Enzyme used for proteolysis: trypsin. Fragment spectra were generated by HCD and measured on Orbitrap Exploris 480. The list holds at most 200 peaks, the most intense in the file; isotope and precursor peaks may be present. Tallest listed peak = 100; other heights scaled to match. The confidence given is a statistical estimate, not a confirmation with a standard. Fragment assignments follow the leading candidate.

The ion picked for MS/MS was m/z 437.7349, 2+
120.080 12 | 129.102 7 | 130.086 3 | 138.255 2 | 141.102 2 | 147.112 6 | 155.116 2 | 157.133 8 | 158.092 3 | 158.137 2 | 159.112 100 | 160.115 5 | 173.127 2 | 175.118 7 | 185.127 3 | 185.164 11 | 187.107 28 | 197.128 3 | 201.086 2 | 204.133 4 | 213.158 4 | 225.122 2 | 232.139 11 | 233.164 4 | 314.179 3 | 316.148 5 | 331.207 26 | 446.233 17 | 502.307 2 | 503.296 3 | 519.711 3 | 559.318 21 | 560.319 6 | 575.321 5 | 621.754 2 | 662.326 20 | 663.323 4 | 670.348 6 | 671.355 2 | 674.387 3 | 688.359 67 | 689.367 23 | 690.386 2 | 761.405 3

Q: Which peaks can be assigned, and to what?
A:
159.112,a(2)+
688.359,y(6)+
187.107,b(2)+
331.207,y(3)+
689.367,y(6)+ iso1
559.318,y(5)+
446.233,y(4)+
232.139,y(2)+
175.118,y(1)+
670.348,y(6)-H2O+
560.319,y(5)+ iso1
160.115,a(2)+ iso1
316.148,b(3)+
158.092,y(1)-NH3+
314.179,y(3)-NH3+
671.355,y(6)-H2O+ iso1

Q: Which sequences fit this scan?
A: SVELDVGR
Estimated confidence: confident

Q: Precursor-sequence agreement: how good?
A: -0.4 ppm, based on a calculated m/z of 437.7351.

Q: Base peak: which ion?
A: The ion observed at m/z 159.112 is a(2)+. It represents the first 2 residues (SV), charge 1+, minus CO.